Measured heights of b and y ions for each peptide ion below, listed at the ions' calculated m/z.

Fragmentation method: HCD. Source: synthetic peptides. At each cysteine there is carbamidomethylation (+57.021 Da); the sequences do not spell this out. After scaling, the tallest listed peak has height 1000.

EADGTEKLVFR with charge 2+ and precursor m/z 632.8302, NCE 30
* 175.1190 ... 246 y1
* 201.0870 ... 118 b2
* 316.1139 ... 36 b3
* 322.1874 ... 311 y2
* 331.7210 ... 19 y5^2
* 373.1354 ... 21 b4
* 396.2423 ... 35 y6^2
* 421.2558 ... 384 y3
* 446.7662 ... 71 y7^2
* 474.1831 ... 33 b5
* 475.2769 ... 1000 y8^2
* 532.7904 ... 696 y9^2
* 534.3398 ... 520 y4
* 568.3090 ... 481 y10^2
* 603.2256 ... 33 b6
* 662.4348 ... 509 y5
* 731.3206 ... 29 b7
* 791.4774 ... 434 y6
* 844.4047 ... 65 b8
* 892.5251 ... 176 y7
* 943.4731 ... 62 b9
* 949.5466 ... 321 y8
* 1064.5735 ... 414 y9
* 1090.5415 ... 34 b10
* 1135.6106 ... 29 y10

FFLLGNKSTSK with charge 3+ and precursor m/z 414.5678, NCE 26
* 147.1128 ... 42 y1
* 234.1448 ... 26 y2
* 295.1441 ... 215 b2
* 332.6848 ... 26 y6^2
* 335.1925 ... 17 y3
* 361.1956 ... 157 y7^2
* 408.2282 ... 36 b3
* 417.7376 ... 498 y8^2
* 422.2245 ... 74 y4
* 474.2797 ... 1000 y9^2
* 547.8138 ... 616 y10^2
* 550.3195 ... 25 y5
* 664.3624 ... 34 y6
* 721.3839 ... 402 y7
* 834.4680 ... 210 y8

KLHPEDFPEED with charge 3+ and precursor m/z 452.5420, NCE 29
* 134.0448 ... 1000 y1
* 242.1863 ... 66 b2
* 263.0874 ... 78 y2
* 360.6874 ... 96 b6^2
* 379.2452 ... 251 b3
* 434.2216 ... 443 b7^2
* 476.2980 ... 26 b4
* 482.7480 ... 357 b8^2
* 547.2693 ... 212 b9^2
* 605.3406 ... 59 b5
* 720.3675 ... 115 b6
* 867.4359 ... 485 b7
* 1093.5312 ... 71 b9

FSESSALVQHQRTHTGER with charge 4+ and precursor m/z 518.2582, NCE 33
* 175.1190 ... 121 y1
* 235.1077 ... 190 b2
* 300.1484 ... 12 y5^2
* 361.1830 ... 22 y3
* 364.1503 ... 19 b3
* 374.5235 ... 19 y9^3
* 417.2097 ... 30 y10^3
* 428.7228 ... 65 y7^2
* 450.2325 ... 101 y11^3
* 462.2307 ... 35 y4
* 487.9272 ... 151 y12^3
* 492.7521 ... 179 y8^2
* 511.6062 ... 198 y13^3
* 540.6169 ... 223 y14^3
* 561.2816 ... 425 y9^2
* 569.6276 ... 446 y15^3
* 599.2896 ... 26 y5
* 607.7936 ... 21 b11^2
* 612.6417 ... 120 y16^3
* 625.3109 ... 741 y10^2
* 641.6524 ... 185 y17^3
* 674.8451 ... 1000 y11^2
* 700.3373 ... 48 y6
* 731.3871 ... 608 y12^2
* 766.9056 ... 472 y13^2
* 810.4217 ... 541 y14^2
* 853.9377 ... 926 y15^2
* 918.4590 ... 17 y16^2

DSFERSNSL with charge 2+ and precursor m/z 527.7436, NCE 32
* 132.1019 ... 378 y1
* 203.0663 ... 327 b2
* 219.1339 ... 339 y2
* 350.1347 ... 25 b3
* 361.6588 ... 28 b6^2
* 420.2089 ... 9 y4
* 426.7141 ... 33 y7^2
* 462.1963 ... 44 b8^2
* 479.1772 ... 15 b4
* 576.3100 ... 328 y5
* 635.2784 ... 168 b5
* 705.3526 ... 815 y6
* 722.3104 ... 189 b6
* 836.3533 ... 535 b7
* 852.4210 ... 1000 y7
* 923.3854 ... 341 b8
* 939.4531 ... 34 y8

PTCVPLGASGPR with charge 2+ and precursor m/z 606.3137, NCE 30
* 175.1190 ... 13 y1
* 199.1077 ... 74 b2
* 272.1717 ... 8 y2
* 329.1876 ... 7 y7^2
* 329.1932 ... 7 y3
* 359.1384 ... 244 b3
* 377.7140 ... 36 y8^2
* 416.2252 ... 10 y4
* 427.2481 ... 3 y9^2
* 458.2068 ... 130 b4
* 487.2623 ... 10 y5
* 544.2838 ... 48 y6
* 555.2595 ... 2 b5
* 557.7873 ... 6 y11^2
* 657.3679 ... 27 y7
* 668.3436 ... 2 b6
* 754.4206 ... 1000 y8
* 796.4022 ... 2 b8
* 853.4890 ... 109 y9
* 1013.5197 ... 158 y10
* 1114.5674 ... 73 y11

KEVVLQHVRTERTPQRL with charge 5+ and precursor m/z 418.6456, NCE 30
* 132.1019 ... 53 y1
* 257.1608 ... 15 y4^2
* 258.1448 ... 44 b2
* 288.2030 ... 19 y2
* 334.1893 ... 44 y8^3
* 357.2133 ... 172 b3
* 385.7352 ... 50 y6^2
* 386.2230 ... 53 y9^3
* 419.2458 ... 479 y10^3
* 450.2565 ... 37 y7^2
* 456.2816 ... 164 b4
* 464.9321 ... 827 y11^3
* 500.7803 ... 41 y8^2
* 507.6183 ... 1000 y12^3
* 513.3143 ... 143 y4
* 545.3130 ... 715 y13^3
* 569.3657 ... 56 b5
* 578.3358 ... 405 y14^3
* 611.3586 ... 20 y15^3
* 628.3651 ... 60 y10^2
* 696.8946 ... 16 y11^2

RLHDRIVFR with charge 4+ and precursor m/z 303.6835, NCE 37
* 175.1190 ... 1000 y1
* 204.1293 ... 121 b3^2
* 226.7980 ... 94 b5^3
* 261.6428 ... 75 b4^2
* 270.1924 ... 504 b2
* 314.8471 ... 39 y7^3
* 322.1874 ... 635 y2
* 339.6934 ... 231 b5^2
* 345.7241 ... 308 y5^2
* 403.2376 ... 255 y6^2
* 407.2514 ... 114 b3
* 421.2558 ... 482 y3
* 471.7670 ... 52 y7^2
* 522.2783 ... 182 b4
* 534.3398 ... 346 y4

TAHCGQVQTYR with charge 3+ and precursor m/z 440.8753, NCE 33
* 173.0921 ... 40 b2
* 175.1190 ... 323 y1
* 220.1186 ... 26 y3^2
* 310.1510 ... 191 b3
* 328.1345 ... 92 b6^2
* 333.6821 ... 23 y5^2
* 338.1823 ... 342 y2
* 377.6687 ... 42 b7^2
* 439.2299 ... 934 y3
* 470.1816 ... 104 b4
* 527.2031 ... 116 b5
* 567.2885 ... 1000 y4
* 655.2617 ... 628 b6
* 666.3569 ... 280 y5
* 754.3301 ... 123 b7

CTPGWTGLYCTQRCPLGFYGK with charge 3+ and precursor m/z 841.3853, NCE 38
* 147.1128 ... 687 y1
* 204.1343 ... 1000 y2
* 262.0856 ... 396 b2
* 367.1976 ... 993 y3
* 514.2660 ... 280 y4
* 571.2875 ... 525 y5
* 613.3110 ... 80 y10^2
* 743.8501 ... 95 y12^2
* 781.4243 ... 126 y7
* 825.3818 ... 137 y13^2
* 910.4346 ... 354 y15^2
* 941.4550 ... 106 y8
* 960.9584 ... 93 y16^2
* 1097.5560 ... 91 y9
* 1225.6146 ... 86 y10
* 1486.6930 ... 134 y12

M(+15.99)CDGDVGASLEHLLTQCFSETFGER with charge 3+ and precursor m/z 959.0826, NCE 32
* 175.1190 ... 172 y1
* 308.0733 ... 563 b2
* 423.1003 ... 174 b3
* 595.1487 ... 611 b5
* 609.2991 ... 342 y5
* 644.7502 ... 238 b12^2
* 694.2171 ... 126 b6
* 825.3737 ... 219 y7
* 862.9067 ... 205 y14^2
* 1091.5153 ... 1000 y19^2
* 1132.4728 ... 660 y9
* 1141.0496 ... 712 y20^2
* 1198.5630 ... 137 y21^2
* 1227.0737 ... 245 y22^2
* 1260.5314 ... 241 y10
* 1284.5872 ... 606 y23^2
* 1361.5791 ... 861 y11
* 1474.6631 ... 876 y12
* 1587.7472 ... 142 y13

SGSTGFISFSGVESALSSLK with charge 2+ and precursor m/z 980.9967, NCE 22
* 147.1128 ... 97 y1
* 260.1969 ... 78 y2
* 347.2289 ... 175 y3
* 434.2609 ... 137 y4
* 537.2303 ... 299 b6
* 547.3450 ... 86 y5
* 650.3144 ... 546 b7
* 705.4141 ... 114 y7
* 737.3464 ... 150 b8
* 834.4567 ... 125 y8
* 865.4540 ... 128 y17^2
* 884.4149 ... 149 b9
* 933.5251 ... 109 y9
* 971.4469 ... 131 b10
* 990.5466 ... 328 y10
* 1077.5786 ... 512 y11
* 1224.6471 ... 301 y12
* 1311.6791 ... 1000 y13
* 1424.7632 ... 408 y14

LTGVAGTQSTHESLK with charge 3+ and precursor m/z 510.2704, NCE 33
* 147.1128 ... 365 y1
* 215.1390 ... 446 b2
* 260.1969 ... 90 y2
* 347.2289 ... 122 y3
* 371.2289 ... 31 b4
* 401.2087 ... 19 y7^2
* 465.2380 ... 78 y8^2
* 476.2715 ... 99 y4
* 515.7618 ... 191 y9^2
* 527.2698 ... 38 b11^2
* 544.2725 ... 440 y10^2
* 579.7911 ... 1000 y11^2
* 613.3304 ... 122 y5
* 629.3253 ... 141 y12^2
* 635.3071 ... 30 b13^2
* 657.8361 ... 529 y13^2
* 708.3599 ... 323 y14^2
* 714.3781 ... 102 y6
* 801.4101 ... 293 y7
* 929.4687 ... 128 y8
* 1030.5164 ... 103 y9
* 1087.5378 ... 175 y10
* 1158.5750 ... 129 y11